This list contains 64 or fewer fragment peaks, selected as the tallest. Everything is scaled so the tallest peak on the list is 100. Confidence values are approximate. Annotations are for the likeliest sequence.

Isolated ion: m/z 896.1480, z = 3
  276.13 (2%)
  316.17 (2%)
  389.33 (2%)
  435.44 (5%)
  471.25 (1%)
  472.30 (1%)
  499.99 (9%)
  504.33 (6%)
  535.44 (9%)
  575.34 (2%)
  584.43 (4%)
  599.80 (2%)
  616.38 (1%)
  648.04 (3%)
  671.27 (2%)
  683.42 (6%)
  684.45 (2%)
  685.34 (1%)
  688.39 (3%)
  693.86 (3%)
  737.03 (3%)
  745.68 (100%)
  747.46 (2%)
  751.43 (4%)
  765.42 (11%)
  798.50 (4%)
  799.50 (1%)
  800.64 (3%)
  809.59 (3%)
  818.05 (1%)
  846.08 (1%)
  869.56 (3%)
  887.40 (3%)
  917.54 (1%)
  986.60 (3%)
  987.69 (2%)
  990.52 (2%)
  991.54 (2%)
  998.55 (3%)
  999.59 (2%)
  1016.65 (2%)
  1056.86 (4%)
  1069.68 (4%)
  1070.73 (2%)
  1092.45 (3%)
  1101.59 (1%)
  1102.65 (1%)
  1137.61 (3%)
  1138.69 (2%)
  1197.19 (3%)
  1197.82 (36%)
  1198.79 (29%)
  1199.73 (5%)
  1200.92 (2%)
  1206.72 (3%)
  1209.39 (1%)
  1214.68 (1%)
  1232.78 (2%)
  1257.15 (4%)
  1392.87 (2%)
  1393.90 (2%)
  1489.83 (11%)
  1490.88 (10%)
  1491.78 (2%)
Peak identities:
* 389.33 = y3
* 499.99 = b7^2
* 504.33 = y4
* 535.44 = b8^2
* 575.34 = y5
* 584.43 = b3
* 683.42 = b4
* 684.45 = b4 M+1
* 688.39 = y6
* 745.68 = y14^2
* 809.59 = y15^2
* 869.56 = b6
* 990.52 = y9
* 991.54 = y9 M+1
* 998.55 = b7
* 999.59 = b7 M+1
* 1069.68 = b8
* 1070.73 = b8 M+1
* 1137.61 = y10
* 1138.69 = y10 M+1
* 1197.19 = b21-H2O^2
* 1197.82 = b9
* 1198.79 = b9 M+1
* 1392.87 = y13
* 1393.90 = y13 M+1
* 1489.83 = y14
* 1490.88 = y14 M+1
First choice: (tmt)-QILVDAEAQPPSAFSSQLADITR
Certainty: confident
Theoretical neutral mass: 2685.4176 Da
Precursor mass error: +1.7 ppm
Share of listed intensity explained: 73%
Order not fixed by the main ion series: Q1-L3, D5-A6, P11-A13, S15-Q17, I21-R23

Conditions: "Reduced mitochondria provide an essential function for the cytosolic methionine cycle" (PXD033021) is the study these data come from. Source species: Paratrimastix pyriformis. Recorded for this sample: material: cells; tmt channels: differential centrifugation subcellular fractions (LOPIT). Cleaved with trypsin. Spectra were recorded on Orbitrap Fusion using CID fragmentation. The fragment scans are low resolution (about ±0.5 m/z).